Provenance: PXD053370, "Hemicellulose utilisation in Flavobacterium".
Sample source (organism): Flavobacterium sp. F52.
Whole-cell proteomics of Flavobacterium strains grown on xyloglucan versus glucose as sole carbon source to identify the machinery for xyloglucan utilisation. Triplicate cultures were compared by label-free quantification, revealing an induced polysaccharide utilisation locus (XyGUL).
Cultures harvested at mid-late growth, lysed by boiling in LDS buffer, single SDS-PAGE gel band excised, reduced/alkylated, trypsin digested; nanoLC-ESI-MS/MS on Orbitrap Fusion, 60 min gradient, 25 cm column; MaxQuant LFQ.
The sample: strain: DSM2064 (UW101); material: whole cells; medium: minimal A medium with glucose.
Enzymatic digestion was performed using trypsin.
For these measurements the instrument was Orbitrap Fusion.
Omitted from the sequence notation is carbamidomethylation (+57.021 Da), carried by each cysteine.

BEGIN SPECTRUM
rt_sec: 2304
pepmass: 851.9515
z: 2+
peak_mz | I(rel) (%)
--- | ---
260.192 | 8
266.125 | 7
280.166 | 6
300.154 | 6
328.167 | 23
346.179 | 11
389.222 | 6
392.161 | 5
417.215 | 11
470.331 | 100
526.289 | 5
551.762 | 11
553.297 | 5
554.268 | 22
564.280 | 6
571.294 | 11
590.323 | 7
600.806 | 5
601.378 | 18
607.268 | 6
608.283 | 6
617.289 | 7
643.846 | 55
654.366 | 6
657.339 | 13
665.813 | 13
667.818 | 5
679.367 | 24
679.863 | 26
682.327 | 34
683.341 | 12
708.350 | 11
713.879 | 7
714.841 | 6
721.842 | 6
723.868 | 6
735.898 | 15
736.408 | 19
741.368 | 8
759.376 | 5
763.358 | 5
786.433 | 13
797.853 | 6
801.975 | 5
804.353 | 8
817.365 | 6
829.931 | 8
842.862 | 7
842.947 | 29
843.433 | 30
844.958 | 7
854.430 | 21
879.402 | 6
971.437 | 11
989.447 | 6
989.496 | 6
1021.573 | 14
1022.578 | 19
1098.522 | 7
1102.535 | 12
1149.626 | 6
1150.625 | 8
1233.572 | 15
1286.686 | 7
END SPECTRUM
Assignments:
260.192  y2 +LK
470.331  y4 +PL
601.378  y5 +M
1021.573  y9
1149.626  y10 +Q
1286.686  y11 +H
643.846  y11++
679.367  y12++ +A
735.898  y13++ +L
786.433  y14++ +T
346.179  b3 +MTL
417.215  b4 +A
554.268  b5 +H
682.327  b6 +Q
989.447  b9 +GSY
1102.535  b10 +L
551.762  b10++
1233.572  b11 +M
617.289  b11++
665.813  b12++ +P
328.167  b3-H2O
971.437  b9-H2O
608.283  b11-H2O++
389.222  a4
842.947  prec-H2O++
843.433  prec-NH3++
266.125  internal-HQ
679.863  y12++ 13C
1150.625  y10 13C
Matches: {"MTLAHQGSYLMPLLK": "99%"}
Theoretical neutral mass: 1701.8946 Da; Mass error: -3.6 ppm; Bond coverage: 11 of 14; Measured neutral mass: 1701.888 Da; Residues whose order the peaks leave open: G7-Y9, L14-K15